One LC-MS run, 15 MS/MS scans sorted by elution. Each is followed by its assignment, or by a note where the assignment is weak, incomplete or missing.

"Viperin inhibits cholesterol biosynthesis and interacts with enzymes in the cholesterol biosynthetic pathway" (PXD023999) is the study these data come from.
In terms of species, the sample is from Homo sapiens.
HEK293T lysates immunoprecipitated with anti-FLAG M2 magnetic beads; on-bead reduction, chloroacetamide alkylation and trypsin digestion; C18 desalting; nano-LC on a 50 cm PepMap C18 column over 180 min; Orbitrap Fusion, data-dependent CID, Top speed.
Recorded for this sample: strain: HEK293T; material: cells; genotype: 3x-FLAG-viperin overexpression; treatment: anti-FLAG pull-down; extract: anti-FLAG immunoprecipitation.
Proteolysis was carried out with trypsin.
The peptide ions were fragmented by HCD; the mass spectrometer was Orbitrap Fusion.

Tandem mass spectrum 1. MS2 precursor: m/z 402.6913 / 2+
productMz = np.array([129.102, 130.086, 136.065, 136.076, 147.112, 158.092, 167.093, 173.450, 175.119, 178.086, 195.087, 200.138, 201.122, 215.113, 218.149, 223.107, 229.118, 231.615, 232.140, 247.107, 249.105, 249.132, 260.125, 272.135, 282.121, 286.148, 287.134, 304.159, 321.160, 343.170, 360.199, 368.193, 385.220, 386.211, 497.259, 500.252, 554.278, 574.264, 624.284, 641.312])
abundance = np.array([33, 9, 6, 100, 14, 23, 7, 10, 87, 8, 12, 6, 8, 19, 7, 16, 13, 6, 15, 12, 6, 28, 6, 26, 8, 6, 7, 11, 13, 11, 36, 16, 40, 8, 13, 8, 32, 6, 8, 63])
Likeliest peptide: YSGHQGR
Match probability: 99%
Fragment annotation:
136.076 imm. Y
158.092 y1-NH3
167.093 internal GH-CO
175.119 y1
195.087 internal GH
215.113 y2-NH3
223.107 a2
232.140 y2
249.132 y4(2+)
282.121 internal SGH
321.160 y6(2+)
343.170 y3-NH3
360.199 y3
497.259 y4
554.278 y5
624.284 y6-NH3
641.312 y6

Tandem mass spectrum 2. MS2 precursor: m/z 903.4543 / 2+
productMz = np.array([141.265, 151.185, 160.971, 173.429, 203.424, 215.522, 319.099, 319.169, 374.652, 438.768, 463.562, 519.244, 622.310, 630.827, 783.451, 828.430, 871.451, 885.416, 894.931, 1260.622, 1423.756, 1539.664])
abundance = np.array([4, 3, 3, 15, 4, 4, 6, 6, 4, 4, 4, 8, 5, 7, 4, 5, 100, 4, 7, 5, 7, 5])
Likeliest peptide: not identified

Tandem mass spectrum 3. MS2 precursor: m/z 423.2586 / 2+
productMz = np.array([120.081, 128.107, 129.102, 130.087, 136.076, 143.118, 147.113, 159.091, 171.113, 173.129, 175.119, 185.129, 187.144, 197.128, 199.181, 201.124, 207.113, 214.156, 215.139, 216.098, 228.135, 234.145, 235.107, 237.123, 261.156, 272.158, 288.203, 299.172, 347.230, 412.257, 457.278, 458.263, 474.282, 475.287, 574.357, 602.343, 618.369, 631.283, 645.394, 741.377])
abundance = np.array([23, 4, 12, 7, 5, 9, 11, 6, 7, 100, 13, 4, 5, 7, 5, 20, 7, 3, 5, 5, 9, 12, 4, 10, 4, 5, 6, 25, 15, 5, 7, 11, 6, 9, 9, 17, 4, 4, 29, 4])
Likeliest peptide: SLAVQLSK
Match probability: 99%
Fragment annotation:
129.102 y1-H2O
130.087 y1-NH3
143.118 internal AV-CO
147.113 y1
171.113 internal AV
173.129 a2
185.129 internal LA
201.124 b2
228.135 internal VQ
234.145 y2
272.158 b3
299.172 internal AVQ
347.230 y3
412.257 internal LAVQ
457.278 y4-H2O
458.263 y4-NH3
475.287 y4
574.357 y5
645.394 y6

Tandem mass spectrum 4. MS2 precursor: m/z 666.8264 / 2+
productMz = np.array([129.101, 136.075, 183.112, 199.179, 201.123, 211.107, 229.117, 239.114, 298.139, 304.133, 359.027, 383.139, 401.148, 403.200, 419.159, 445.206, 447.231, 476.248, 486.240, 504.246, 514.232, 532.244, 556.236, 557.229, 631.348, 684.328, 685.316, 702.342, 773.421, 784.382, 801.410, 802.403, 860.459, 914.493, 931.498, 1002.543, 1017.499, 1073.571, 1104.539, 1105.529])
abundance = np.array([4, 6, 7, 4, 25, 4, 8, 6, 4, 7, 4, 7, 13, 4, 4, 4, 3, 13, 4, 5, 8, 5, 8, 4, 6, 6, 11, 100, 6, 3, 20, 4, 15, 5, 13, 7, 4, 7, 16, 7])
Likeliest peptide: EVSCLVPESNQK
Match probability: 99%
Fragment annotation:
129.101 y1-H2O
201.123 a2
211.107 b2-H2O
229.117 b2
298.139 b3-H2O
304.133 internal SCL
401.148 b4-H2O
403.200 internal VSCL
419.159 b4
476.248 y4
504.246 a5
514.232 b5-H2O
532.244 b5
556.236 internal PESNQ
684.328 y6-H2O
685.316 y6-NH3
702.342 y6
784.382 y7-NH3
801.410 y7
914.493 y8
1017.499 y9
1104.539 y10

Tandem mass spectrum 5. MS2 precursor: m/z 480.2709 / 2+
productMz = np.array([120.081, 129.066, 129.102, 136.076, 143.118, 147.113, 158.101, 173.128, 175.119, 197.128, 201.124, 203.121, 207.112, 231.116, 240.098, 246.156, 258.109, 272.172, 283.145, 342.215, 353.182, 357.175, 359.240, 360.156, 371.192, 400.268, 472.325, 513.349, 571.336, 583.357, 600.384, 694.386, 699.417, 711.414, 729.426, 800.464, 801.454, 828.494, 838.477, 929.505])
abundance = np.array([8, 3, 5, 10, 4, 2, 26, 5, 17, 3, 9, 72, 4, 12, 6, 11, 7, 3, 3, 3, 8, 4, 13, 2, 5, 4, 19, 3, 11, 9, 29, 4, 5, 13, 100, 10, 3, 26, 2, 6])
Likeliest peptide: MVEQLLAR
Match probability: 99%
Fragment annotation:
175.119 y1
203.121 a2
231.116 b2
240.098 internal EQ-H2O
246.156 y2
258.109 internal EQ
342.215 y3-NH3
353.182 internal EQL-H2O
357.175 internal VEQ
359.240 y3
360.156 b3
371.192 internal EQL
472.325 y4
583.357 y5-NH3
600.384 y5
711.414 y6-H2O
729.426 y6
828.494 y7

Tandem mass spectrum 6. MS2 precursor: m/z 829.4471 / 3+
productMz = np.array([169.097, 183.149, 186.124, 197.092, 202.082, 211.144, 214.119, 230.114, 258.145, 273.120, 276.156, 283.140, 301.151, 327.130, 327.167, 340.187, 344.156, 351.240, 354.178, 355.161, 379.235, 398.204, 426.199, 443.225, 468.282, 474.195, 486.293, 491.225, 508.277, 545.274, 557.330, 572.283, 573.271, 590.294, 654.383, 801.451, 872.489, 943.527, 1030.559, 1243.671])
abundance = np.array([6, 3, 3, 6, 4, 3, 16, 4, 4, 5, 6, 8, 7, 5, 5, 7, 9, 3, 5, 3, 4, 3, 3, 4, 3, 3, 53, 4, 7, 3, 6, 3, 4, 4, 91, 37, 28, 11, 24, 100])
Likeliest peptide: IMGGSGTETTLEKQKPVSKPGPNK as its M+2 isotope
Match probability: 40%
Other possibilities: TRSVNELTDQIFEGPLKAEPLK as its M+1 isotope (10%); something unlisted (50%)
Different peptides fit this precursor.
Fragment annotation under the best match:
398.204 y4-NH3
654.383 y12(2+)

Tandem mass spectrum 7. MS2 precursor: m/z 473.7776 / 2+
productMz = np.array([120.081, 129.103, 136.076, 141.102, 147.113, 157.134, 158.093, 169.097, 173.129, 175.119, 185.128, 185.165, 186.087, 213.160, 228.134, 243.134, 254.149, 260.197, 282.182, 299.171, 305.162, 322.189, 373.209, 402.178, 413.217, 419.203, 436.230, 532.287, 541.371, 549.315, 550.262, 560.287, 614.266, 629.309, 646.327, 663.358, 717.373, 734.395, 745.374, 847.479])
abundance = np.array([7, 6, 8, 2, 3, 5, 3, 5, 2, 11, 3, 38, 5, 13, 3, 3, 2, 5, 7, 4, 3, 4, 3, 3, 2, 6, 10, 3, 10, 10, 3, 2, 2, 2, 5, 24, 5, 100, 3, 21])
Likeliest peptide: VLANINFR
Match probability: 99%
Fragment annotation:
120.081 imm. F
157.134 internal LA-CO
158.093 y1-NH3
175.119 y1
185.128 internal LA
185.165 a2
186.087 internal AN
213.160 b2
228.134 internal NI
299.171 internal LAN
305.162 y2-NH3
322.189 y2
413.217 internal ANIN
419.203 y3-NH3
436.230 y3
532.287 y4-NH3
549.315 y4
646.327 y5-NH3
663.358 y5
717.373 y6-NH3
734.395 y6
847.479 y7

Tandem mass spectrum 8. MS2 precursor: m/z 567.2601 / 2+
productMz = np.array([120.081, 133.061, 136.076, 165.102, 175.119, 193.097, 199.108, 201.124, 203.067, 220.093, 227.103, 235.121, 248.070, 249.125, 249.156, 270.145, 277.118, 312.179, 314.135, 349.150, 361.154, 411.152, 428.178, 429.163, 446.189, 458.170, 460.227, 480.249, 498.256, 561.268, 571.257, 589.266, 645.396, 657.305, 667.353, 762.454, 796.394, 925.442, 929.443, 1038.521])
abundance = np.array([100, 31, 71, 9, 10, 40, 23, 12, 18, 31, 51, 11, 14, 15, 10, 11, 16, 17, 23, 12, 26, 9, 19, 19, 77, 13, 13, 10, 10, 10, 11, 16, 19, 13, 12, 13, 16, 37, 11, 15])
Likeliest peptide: EVSC(cam)LVPESN
Match probability: 90%
Fragment annotation:
133.061 y1
201.124 a2
203.067 y2-NH3
220.093 y2
314.135 internal PES
361.154 internal SC(cam)L
428.178 y4-H2O
429.163 y4-NH3
446.189 y4
458.170 b4-H2O
561.268 a5
571.257 b5-H2O
589.266 b5

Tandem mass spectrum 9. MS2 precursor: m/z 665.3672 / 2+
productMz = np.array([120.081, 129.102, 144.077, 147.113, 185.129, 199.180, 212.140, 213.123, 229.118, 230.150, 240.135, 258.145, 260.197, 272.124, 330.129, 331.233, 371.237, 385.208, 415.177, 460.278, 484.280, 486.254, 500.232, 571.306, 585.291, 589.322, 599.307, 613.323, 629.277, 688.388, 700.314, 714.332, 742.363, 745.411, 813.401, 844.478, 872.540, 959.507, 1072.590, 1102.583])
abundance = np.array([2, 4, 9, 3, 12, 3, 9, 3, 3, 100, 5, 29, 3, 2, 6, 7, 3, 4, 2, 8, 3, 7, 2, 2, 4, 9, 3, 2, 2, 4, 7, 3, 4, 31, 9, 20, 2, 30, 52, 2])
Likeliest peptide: (cam)-SILDVGVEEAIK
Match probability: 60%
Other possibilities: something unlisted (40%)
Fragment annotation:
129.102 y1-H2O
147.113 y1
185.129 internal AI
229.118 internal LD
230.150 a2
240.135 b2-H2O
258.145 b2
260.197 y2
272.124 internal DVG
330.129 internal EEA
331.233 y3
385.208 internal LDVG
460.278 y4
486.254 b4
571.306 y5-H2O
589.322 y5
688.388 y6
745.411 y7
844.478 y8
959.507 y9
1072.590 y10

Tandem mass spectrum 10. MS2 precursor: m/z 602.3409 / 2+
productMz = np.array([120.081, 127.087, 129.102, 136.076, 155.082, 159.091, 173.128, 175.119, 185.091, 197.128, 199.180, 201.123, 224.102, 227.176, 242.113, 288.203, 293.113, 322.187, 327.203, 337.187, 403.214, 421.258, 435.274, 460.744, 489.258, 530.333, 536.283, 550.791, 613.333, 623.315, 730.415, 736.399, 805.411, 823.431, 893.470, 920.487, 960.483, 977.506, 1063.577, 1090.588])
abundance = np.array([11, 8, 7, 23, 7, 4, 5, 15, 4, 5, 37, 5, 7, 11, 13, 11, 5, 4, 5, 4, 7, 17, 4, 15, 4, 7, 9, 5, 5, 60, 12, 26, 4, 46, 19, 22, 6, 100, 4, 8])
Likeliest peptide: LLGPSISDVFR
Match probability: 99%
Fragment annotation:
120.081 imm. F
127.087 internal GP-CO
155.082 internal GP
173.128 internal SI-CO
175.119 y1
185.091 internal PS
199.180 a2
201.123 internal SI
224.102 internal GPS-H2O
227.176 b2
242.113 internal GPS
322.187 y2
403.214 y7-H2O(2+)
421.258 y3
460.744 y8(2+)
489.258 y9(2+)
536.283 y4
623.315 y5
736.399 y6
823.431 y7
920.487 y8
960.483 y9-NH3
977.506 y9
1090.588 y10

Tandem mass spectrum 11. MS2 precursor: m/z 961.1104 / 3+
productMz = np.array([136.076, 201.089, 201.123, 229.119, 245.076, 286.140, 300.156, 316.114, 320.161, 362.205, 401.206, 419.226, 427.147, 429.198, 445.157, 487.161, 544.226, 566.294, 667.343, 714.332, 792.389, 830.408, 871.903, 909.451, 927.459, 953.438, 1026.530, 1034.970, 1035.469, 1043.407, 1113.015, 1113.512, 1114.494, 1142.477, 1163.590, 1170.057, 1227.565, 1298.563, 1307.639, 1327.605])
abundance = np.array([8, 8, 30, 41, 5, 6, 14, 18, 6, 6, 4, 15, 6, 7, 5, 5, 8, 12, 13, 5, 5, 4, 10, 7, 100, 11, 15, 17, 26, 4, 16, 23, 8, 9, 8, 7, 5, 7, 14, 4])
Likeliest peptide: VEAEDVGVYYC(cam)ANLQELPYTFGGGTK as its M+1 isotope
Match probability: 90%
Fragment annotation:
136.076 imm. Y
201.089 internal EA
201.123 a2
229.119 b2
245.076 internal ED
300.156 b3
316.114 internal AED
320.161 internal GVY
362.205 y4
401.206 a4
419.226 y5
429.198 b4
445.157 internal EAED
544.226 b5
566.294 y6
667.343 y7
830.408 y8
909.451 y9-H2O
927.459 y9

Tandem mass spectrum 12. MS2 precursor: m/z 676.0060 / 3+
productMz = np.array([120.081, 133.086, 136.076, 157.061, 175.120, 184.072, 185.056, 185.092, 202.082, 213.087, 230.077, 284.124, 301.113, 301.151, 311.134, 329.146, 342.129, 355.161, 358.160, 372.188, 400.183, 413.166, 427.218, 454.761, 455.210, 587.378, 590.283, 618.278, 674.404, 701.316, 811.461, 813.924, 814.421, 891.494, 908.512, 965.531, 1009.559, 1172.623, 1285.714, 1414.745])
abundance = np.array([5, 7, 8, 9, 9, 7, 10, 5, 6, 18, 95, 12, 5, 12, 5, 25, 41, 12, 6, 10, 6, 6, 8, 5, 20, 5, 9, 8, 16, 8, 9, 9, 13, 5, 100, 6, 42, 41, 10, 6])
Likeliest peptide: NN(deam)VAPDELYTPHSWLLR
Match probability: 60%
Other possibilities: N(deam)NVAPDELYTPHSWLLR (35%)
Too few site-determining ions to place the modification firmly.
Fragment annotation under the best match:
136.076 imm. Y
175.120 y1
185.092 internal PD-CO
202.082 a2
213.087 internal PD
230.077 b2
284.124 internal APD
301.151 a3
311.134 b3-H2O
329.146 b3
342.129 internal PDE
358.160 internal DEL
372.188 a4
400.183 b4
413.166 internal APDE
454.761 y7(2+)
618.278 internal PDELY
674.404 y5
811.461 y6
813.924 y13(2+)
814.421 y13(2+) iso1
891.494 y7-NH3
908.512 y7
1009.559 y8
1172.623 y9
1285.714 y10
1414.745 y11

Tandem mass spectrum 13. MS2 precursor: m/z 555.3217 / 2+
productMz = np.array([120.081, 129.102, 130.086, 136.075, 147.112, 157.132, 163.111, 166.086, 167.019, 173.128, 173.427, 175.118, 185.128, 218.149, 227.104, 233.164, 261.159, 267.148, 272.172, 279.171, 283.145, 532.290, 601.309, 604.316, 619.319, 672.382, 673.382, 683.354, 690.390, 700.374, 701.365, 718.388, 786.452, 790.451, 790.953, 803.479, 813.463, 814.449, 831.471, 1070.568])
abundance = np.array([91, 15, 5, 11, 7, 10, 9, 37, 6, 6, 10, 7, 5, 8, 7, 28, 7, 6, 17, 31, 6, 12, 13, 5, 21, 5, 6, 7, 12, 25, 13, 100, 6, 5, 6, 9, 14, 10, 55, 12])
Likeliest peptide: KNAFASVILF
Match probability: 99%
Fragment annotation:
120.081 imm. F
166.086 y1
261.159 y2-H2O
279.171 y2
532.290 b5
601.309 b6-H2O
619.319 b6
690.390 a7
700.374 b7-H2O
701.365 b7-NH3
718.388 b7
803.479 a8
813.463 b8-H2O
814.449 b8-NH3
831.471 b8

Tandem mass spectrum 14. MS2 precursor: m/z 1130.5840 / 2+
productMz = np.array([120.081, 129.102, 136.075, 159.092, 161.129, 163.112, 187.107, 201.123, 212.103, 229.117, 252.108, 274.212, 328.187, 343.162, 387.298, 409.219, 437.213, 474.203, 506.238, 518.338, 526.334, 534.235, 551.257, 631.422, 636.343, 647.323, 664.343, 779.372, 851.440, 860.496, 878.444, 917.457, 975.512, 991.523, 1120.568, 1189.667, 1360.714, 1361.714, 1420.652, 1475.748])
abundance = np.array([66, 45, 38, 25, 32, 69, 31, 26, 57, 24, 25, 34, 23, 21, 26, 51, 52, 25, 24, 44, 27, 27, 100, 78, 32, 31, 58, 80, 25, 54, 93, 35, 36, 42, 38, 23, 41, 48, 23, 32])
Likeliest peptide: KAYGLQSELQYKADLAWM(ox)K as its M+1 isotope
Match probability: 55%
Other possibilities: EAFWLGNLKNRDLQGEEIK (10%); something unlisted (35%)
Different peptides fit this precursor.
Fragment annotation under the best match:
129.102 y1-H2O
136.075 imm. Y
159.092 imm. W
534.235 y4-NH3
551.257 y4
647.323 y5-NH3
664.343 y5
779.372 y6

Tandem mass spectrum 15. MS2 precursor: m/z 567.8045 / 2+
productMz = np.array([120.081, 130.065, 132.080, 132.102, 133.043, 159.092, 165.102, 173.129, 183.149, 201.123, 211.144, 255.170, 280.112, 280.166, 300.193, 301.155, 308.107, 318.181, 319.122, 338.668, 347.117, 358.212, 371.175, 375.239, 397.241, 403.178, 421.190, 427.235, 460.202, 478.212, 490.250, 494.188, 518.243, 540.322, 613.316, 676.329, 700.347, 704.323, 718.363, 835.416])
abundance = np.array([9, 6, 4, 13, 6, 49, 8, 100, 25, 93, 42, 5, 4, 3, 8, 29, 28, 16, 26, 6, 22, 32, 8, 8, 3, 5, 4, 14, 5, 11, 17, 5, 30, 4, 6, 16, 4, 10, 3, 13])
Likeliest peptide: SLVPLFC(cam)WL
Match probability: 99%
Fragment annotation:
120.081 imm. F
132.102 y1
133.043 imm. C(cam)
159.092 imm. W
173.129 a2
183.149 internal PL-CO
201.123 b2
211.144 internal PL
280.112 internal FC(cam)-CO
300.193 b3
308.107 internal FC(cam)
318.181 y2
319.122 internal C(cam)W-CO
347.117 internal C(cam)W
358.212 internal PLF
397.241 b4
421.190 internal LFC(cam)
460.202 y3-H2O
478.212 y3
494.188 internal FC(cam)W
518.243 internal PLFC(cam)
704.323 internal PLFC(cam)W
835.416 y6